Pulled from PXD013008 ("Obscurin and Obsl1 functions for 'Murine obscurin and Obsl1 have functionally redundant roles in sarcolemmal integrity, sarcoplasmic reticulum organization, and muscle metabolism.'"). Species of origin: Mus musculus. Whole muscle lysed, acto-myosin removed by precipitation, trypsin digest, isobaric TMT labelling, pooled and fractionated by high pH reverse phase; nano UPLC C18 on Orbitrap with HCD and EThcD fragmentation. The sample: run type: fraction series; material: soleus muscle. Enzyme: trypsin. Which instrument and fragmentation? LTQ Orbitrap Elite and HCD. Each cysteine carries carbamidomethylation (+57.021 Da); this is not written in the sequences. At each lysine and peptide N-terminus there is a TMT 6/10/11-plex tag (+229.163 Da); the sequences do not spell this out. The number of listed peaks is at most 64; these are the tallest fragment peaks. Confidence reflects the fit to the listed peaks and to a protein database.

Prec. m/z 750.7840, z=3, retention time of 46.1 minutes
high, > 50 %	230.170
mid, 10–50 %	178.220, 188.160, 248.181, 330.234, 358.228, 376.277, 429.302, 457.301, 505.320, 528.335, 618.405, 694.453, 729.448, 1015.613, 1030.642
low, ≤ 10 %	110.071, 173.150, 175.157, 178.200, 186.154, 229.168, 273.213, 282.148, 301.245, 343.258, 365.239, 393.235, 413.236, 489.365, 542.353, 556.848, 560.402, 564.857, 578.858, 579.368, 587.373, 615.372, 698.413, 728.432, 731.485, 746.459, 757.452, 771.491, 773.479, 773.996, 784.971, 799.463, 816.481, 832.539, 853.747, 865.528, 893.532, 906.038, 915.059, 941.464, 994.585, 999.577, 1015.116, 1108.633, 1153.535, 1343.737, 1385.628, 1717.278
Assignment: QVASM[Oxidation]TKPTTIIEK - secure
Mods: oxidation on M5 | Theoretical neutral mass: 2249.3273 Da | Explained intensity: 51% | Organism: Mus musculus | Measured neutral mass: 2249.330 Da
Interpreted peaks:
376.277	y1
505.320	y2
618.405	y3
731.485	y4
832.539	y5
1030.642	y7
694.453	y8²⁺
358.228	b1
457.301	b2
528.335	b3
615.372	b4
330.234	a1
429.302	a2
587.373	a4
230.170	whole tag